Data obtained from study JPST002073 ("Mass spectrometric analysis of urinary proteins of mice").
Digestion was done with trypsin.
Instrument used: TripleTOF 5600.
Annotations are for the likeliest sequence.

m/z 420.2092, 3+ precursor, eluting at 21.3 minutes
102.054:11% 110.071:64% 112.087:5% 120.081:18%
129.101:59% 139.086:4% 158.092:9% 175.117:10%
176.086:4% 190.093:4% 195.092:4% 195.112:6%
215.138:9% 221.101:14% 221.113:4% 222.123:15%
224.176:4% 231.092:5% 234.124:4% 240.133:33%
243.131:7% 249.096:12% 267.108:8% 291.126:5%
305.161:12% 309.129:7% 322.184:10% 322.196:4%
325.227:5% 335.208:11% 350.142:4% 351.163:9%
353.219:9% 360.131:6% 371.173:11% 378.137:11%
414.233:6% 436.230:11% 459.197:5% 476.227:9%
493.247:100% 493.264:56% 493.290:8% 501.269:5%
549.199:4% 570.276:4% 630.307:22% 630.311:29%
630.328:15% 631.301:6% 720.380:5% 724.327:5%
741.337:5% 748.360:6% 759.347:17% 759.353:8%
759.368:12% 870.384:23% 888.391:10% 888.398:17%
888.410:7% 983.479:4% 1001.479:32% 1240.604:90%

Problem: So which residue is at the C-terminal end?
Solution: Arginine, R.

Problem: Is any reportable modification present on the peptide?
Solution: Modifications to report: none.

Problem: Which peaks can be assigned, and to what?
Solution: 493.247 (y4), 110.071 (immonium H), 240.133 (b2-H2O), 1001.479 (y8), 630.311 (y5), 870.384 (y7-H2O), 120.081 (immonium F), 888.398 (y7), 305.161 (y2-NH3), 249.096 (internal EH-H2O), 102.054 (a1), 436.230 (y3), 371.173 (y6-H2O^2), 175.117 (y1), 322.184 (y2), 476.227 (y4-NH3), 158.092 (y1-NH3), 353.219 (b3-H2O), 759.353 (y6), 267.108 (internal EH), 309.129 (internal HGN), 748.360 (b6-H2O), 112.087 (immonium R-NH3), 741.337 (y6-H2O), 983.479 (y8-H2O)

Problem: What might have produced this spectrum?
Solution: EKIEEHGNFR
Match confidence: near certain